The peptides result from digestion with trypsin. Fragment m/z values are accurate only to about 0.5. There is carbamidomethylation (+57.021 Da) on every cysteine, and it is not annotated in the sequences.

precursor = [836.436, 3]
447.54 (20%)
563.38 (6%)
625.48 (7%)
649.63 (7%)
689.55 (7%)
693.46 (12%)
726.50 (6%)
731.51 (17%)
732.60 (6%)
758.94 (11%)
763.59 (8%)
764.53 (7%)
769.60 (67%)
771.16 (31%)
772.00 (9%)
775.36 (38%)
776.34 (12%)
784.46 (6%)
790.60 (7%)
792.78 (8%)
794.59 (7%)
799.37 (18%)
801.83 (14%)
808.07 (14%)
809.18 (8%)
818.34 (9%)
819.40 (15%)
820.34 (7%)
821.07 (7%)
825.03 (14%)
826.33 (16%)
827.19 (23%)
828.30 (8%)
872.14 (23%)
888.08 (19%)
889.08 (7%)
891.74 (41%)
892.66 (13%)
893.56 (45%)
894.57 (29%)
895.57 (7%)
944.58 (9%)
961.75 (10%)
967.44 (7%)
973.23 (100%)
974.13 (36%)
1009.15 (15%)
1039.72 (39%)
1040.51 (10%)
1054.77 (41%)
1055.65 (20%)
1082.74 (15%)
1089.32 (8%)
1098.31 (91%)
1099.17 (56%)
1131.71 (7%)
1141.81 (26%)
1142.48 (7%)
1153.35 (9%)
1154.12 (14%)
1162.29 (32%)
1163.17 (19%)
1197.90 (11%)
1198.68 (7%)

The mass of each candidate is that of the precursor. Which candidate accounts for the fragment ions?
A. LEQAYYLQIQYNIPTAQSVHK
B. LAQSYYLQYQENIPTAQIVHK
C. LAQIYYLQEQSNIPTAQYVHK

Chosen: B (LAQSYYLQYQENIPTAQIVHK). Matched b and y fragment ions: 3 for A, 14 for B and 4 for C.

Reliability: 99%
What each peak is: 447.54 y8(2+) | 563.38 b5 | 625.48 y11(2+) | 689.55 y12(2+) | 771.16 y13(2+) | 775.36 y19(3+) | 808.07 b13(2+) | 891.74 y15(2+) | 893.56 y8 | 894.57 y8 M+1 | 967.44 b8 | 973.23 y16(2+) | 1054.77 y17(2+) | 1098.31 y18(2+) | 1162.29 y19(2+) | 1197.90 y20(2+)